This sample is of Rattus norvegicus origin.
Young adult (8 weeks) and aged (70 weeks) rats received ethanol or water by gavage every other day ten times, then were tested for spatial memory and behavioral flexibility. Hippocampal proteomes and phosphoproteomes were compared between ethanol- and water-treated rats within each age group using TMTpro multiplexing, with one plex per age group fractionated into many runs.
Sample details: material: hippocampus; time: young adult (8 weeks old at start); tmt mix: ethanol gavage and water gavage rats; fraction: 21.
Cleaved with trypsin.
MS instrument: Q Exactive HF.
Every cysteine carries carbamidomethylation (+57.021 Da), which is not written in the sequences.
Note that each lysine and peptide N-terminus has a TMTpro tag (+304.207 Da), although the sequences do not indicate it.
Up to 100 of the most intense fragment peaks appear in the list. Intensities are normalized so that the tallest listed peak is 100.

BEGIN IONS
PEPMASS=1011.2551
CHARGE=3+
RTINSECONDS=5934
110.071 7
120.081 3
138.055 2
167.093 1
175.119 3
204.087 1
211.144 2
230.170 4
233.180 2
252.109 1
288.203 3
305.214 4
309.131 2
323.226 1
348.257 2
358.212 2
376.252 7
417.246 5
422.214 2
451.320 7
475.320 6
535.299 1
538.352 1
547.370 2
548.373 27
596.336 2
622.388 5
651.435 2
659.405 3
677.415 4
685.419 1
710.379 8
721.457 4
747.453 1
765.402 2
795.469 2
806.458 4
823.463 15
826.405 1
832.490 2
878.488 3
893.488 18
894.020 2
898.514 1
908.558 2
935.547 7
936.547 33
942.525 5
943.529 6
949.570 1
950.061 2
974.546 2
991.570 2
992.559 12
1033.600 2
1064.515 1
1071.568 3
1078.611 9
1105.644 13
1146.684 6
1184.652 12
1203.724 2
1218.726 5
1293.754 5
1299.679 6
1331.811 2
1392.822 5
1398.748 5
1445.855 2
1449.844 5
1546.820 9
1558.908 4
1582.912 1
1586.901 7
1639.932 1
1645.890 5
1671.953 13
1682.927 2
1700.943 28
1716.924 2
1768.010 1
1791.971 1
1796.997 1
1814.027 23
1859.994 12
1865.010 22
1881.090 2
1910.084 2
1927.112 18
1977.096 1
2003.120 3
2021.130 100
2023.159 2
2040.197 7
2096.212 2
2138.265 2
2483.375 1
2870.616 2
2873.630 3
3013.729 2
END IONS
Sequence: YQNLLPLFVGHNLLLVSEEPK (99%)
Mods: only the fixed ones
Molecular formula: C130[13C]14H229N29[15N]4O37
Calculated mass: 3030.7403 Da
Intensity explained: 50%
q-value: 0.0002
Order taken from the database: Y1-Q2
Explained peaks:
936.55 → b5
1700.94 → b12
548.37 → y2
1814.03 → b13
893.49 → y5
1927.11 → b14
823.46 → b4
1105.64 → y7
992.56 → y6
710.38 → b3
2040.20 → b15
110.07 → H immonium
451.32 → y1
1586.90 → b11
1146.68 → b7
1218.73 → y8
1449.84 → b10
1392.82 → b9
1293.75 → b8
677.42 → y3
1558.91 → a11
305.21 → cleaved tag
806.46 → y4
659.41 → y3-H2O
120.08 → F immonium
2096.21 → y16
596.34 → b2
1331.81 → y9
795.47 → a4
991.57 → y15-NH3++
1910.08 → b14-NH3
211.14 → int. LP
1033.60 → b6
358.21 → int. PLF
422.21 → int. GHNL
1445.86 → y10
2023.16 → b15-NH3
908.56 → a5
1682.93 → b12-H2O
309.13 → int. GHN
974.55 → y6-H2O
1639.93 → y12
1797.00 → b13-NH3
252.11 → int. HN
1582.91 → y11
898.51 → b13-H2O++